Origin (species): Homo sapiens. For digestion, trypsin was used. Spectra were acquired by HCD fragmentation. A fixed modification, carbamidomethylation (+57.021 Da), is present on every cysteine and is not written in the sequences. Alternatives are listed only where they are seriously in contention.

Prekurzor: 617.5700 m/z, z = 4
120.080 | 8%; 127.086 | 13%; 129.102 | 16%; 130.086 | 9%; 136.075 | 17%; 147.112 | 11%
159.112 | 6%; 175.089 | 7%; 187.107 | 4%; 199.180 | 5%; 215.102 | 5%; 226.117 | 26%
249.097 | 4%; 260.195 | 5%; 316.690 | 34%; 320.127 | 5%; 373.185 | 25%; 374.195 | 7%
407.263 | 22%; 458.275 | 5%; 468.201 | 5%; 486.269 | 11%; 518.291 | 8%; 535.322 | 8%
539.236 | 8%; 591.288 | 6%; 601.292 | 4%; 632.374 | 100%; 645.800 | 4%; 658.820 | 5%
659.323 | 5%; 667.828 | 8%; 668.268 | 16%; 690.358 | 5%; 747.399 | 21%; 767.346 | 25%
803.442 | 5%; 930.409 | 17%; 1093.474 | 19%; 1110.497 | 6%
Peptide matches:
1. AMQHAEVYYKLISSVDPQFLK	very strong
Molecular formula: C114H175N27O32S; Theoretical neutral mass: 2466.2617 Da; Bonds covered: 12 of 20; From protein: Protein PBDC1 (PBDC1, Q9BVG4); Protein positions: 43-63; Order taken from the database: A1-H4, E6-V7, K10-L11, I12-V15
Annotation: imm. F 120.080, y1-18 129.102, y1-17 130.086, imm. Y 136.075, y1 147.112, internal SV-28 159.112, a2 175.089, internal SV 187.107, internal VD 215.102, internal PQ 226.117, y2 260.195, y5^2 316.690, internal PQF 373.185, y3 407.263, b4 468.201, internal PQFL 486.269, y4-17 518.291, y4 535.322, b5 539.236, y5 632.374, b11-18^2 658.820, b11-18^2 M+1 659.323, b11^2 667.828, y6 747.399, b7 767.346, b8 930.409, b9 1093.474